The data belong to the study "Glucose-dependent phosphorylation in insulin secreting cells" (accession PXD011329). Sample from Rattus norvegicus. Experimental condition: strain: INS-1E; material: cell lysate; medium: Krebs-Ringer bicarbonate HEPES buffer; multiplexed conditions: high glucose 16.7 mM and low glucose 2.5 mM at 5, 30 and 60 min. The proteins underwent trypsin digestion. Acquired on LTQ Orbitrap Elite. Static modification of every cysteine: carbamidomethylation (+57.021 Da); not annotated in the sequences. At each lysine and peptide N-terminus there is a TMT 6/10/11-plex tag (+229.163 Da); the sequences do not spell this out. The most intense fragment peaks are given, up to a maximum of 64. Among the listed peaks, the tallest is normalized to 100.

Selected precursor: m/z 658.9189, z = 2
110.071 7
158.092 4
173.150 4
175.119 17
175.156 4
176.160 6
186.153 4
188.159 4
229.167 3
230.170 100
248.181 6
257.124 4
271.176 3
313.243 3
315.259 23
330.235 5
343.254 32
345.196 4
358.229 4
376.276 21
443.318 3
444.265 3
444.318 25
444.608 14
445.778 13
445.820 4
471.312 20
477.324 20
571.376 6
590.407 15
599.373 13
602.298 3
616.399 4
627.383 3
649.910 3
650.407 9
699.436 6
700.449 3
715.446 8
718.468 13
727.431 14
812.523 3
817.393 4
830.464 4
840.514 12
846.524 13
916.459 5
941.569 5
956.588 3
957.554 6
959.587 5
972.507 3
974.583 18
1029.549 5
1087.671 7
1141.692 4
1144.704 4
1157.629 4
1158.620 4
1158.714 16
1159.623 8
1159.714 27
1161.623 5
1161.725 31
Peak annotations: 230.170 cleaved tag, 315.259 a1+, 343.254 b1+, 376.276 y1+, 443.318 a2+, 471.312 b2+, 477.324 y2+, 571.376 a3+, 590.407 y3+, 599.373 b3+, 649.910 p-H2O++, 650.407 p-NH3++, 699.436 a4+, 700.449 y4-H2O+, 718.468 y4+, 727.431 b4+, 812.523 a5+, 840.514 b5+, 846.524 y5+, 941.569 b6+, 957.554 y6-NH3+, 974.583 y6+
Proposed peptide: IQQQLTK (0.99)
Modified residues: only the fixed ones; Formula: C53[13C]8H107N13[15N]2O16; Theoretical neutral mass: 1315.8229 Da; Precursor error: +0.2 ppm; Intensity explained: 55%; Taxon: Rattus norvegicus; Order not fixed by the main ion series: none